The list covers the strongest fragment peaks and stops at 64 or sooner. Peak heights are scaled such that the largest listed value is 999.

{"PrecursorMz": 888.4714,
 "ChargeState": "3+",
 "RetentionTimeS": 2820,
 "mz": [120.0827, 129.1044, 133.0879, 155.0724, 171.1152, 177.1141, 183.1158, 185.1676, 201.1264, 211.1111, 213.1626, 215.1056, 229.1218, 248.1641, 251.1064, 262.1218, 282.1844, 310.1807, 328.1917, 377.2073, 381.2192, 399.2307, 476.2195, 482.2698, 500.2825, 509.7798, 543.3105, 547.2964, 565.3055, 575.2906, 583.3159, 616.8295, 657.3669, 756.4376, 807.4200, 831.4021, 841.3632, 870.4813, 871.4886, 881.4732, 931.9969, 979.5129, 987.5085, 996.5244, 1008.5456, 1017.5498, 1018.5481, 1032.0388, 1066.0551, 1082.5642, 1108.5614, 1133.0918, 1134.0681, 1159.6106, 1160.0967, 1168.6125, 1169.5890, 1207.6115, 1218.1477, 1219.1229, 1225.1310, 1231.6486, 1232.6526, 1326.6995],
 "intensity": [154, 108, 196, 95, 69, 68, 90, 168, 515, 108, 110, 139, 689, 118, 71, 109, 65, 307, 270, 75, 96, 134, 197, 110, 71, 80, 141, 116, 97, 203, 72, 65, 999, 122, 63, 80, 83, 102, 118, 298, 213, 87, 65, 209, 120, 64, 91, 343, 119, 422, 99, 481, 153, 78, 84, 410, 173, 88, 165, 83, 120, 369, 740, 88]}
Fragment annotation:
129.1044 → y1-H2O
171.1152 → internal VA
201.1264 → a2
211.1111 → b2-H2O
229.1218 → b2
248.1641 → y2
310.1807 → b3-H2O
328.1917 → b3
377.2073 → y3
381.2192 → b4-H2O
399.2307 → b4
482.2698 → b5-H2O
500.2825 → b5
583.3159 → b6-H2O
807.4200 → y7
881.4732 → y16++
931.9969 → y17++
979.5129 → y9
987.5085 → y18-H2O++
996.5244 → y18++
1032.0388 → y19++
1082.5642 → y20++
1108.5614 → y10
1133.0918 → y21++
1159.6106 → y22-H2O++
1160.0967 → y22-NH3++
1168.6125 → y22++
1207.6115 → y11
1218.1477 → y23++
Suggested sequence: EVVATTAETPVTEKVETATETVETK
Match probability: 0.99
Modifications: none
Molecular formula: C113H191N27O46
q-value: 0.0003
Protein match: G5 domain-containing protein (CNY62_06125, A0A1D2KGJ2)
Protein's organism: Brochothrix thermosphacta
Measured neutral mass: 2662.392 Da
Order taken from the database: E1-V2, P10-K14, T17-A18, T19-V22, T24-K25

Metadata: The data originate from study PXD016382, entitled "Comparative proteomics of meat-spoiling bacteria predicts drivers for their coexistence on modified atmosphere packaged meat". Sample details: material: bacterial cells; medium: meat simulation medium; time: exponential growth phase. Proteins were proteolysed with trypsin. Fragmentation was carried out by HCD, with Q Exactive HF-X as the instrument.